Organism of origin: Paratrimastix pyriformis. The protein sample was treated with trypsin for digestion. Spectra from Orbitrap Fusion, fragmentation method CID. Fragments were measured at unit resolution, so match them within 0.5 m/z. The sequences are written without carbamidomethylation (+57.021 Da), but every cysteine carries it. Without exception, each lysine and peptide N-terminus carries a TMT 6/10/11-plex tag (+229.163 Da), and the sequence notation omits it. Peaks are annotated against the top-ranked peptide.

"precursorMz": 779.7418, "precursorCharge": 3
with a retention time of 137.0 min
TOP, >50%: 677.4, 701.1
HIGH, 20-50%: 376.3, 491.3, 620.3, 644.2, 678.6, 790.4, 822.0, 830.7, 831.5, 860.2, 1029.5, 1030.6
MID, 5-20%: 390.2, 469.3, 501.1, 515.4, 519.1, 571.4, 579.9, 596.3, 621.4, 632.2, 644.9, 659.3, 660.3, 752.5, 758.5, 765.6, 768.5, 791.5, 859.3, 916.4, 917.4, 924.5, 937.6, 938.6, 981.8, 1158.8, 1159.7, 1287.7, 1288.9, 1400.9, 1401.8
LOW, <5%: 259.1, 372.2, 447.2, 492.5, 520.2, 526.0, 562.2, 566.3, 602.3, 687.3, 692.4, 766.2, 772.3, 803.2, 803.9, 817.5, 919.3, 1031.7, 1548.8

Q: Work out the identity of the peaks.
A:
* 376.3 = y1
* 491.3 = y2
* 620.3 = y3
* 677.4 = y4
* 790.4 = y5
* 937.6 = y6
* 469.3 = y6 2+
* 526.0 = y7 2+
* 916.4 = b6
* 1029.5 = b7
* 515.4 = b7 2+
* 579.9 = b8 2+
* 1287.7 = b9
* 644.2 = b9 2+
* 701.1 = b10 2+
* 830.7 = b12 2+
* 859.3 = b13 2+
* 602.3 = y3-H2O
* 659.3 = y4-H2O
* 765.6 = b11-H2O 2+
* 822.0 = b12-H2O 2+
* 372.2 = a2
* 621.4 = y3 isotope
* 678.6 = y4 isotope
* 791.5 = y5 isotope
* 917.4 = b6 isotope
* 938.6 = y6 isotope
* 1030.6 = b7 isotope

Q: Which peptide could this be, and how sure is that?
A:
  LGQCDLIEEIM[Oxidation]IGEDK	99%